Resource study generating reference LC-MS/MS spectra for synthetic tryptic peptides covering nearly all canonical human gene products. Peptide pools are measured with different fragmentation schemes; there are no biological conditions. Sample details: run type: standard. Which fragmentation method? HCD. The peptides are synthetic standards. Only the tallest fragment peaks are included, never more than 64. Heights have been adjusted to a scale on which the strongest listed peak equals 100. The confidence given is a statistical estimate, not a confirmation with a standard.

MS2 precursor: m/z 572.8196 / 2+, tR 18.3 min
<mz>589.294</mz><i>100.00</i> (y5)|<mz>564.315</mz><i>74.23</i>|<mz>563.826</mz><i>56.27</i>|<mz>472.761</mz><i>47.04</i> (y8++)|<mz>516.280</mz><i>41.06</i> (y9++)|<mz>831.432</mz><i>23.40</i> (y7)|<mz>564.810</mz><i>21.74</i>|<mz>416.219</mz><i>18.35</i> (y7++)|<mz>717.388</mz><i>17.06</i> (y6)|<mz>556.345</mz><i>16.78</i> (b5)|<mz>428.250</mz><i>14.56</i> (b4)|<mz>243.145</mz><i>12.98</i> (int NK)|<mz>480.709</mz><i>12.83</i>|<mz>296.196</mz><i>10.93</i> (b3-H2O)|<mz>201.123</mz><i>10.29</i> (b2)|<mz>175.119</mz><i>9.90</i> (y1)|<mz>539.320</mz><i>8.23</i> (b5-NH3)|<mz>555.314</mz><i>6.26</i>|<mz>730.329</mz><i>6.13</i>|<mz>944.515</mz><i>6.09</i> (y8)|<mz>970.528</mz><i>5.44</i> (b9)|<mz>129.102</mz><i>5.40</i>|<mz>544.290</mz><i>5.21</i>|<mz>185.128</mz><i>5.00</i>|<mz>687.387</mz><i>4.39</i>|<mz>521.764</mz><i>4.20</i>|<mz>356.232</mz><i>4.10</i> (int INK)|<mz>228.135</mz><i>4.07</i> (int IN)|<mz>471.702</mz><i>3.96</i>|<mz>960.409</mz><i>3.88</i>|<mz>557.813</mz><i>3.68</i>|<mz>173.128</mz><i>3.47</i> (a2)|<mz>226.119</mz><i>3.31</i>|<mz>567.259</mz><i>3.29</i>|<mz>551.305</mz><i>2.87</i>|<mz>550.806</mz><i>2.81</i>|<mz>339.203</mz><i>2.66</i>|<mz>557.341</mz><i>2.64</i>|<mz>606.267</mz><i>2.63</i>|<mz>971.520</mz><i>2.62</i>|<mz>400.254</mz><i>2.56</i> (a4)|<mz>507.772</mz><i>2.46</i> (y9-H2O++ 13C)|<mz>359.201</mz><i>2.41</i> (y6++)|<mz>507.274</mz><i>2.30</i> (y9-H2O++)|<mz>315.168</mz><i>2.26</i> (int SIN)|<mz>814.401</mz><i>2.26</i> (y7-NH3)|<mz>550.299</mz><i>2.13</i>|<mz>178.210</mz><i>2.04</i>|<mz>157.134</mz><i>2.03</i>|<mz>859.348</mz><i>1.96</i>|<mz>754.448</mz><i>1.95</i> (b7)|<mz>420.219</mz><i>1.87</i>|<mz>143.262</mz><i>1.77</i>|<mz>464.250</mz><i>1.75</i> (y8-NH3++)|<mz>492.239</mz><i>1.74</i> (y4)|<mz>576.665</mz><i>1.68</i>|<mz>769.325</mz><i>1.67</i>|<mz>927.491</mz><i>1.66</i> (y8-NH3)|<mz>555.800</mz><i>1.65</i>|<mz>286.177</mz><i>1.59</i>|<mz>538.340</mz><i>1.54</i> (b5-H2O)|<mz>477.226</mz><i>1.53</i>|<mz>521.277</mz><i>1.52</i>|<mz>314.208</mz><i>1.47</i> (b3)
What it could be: {"LSINKPTSER": "99%"}
Modifications: none; Elemental formula: C48H85N15O17; Monoisotopic mass: 1143.6248 Da; Mass error: -0.1 ppm; Bonds covered: 8 of 9; Measured neutral mass: 1143.625 Da; Order not fixed by the main ion series: S8-E9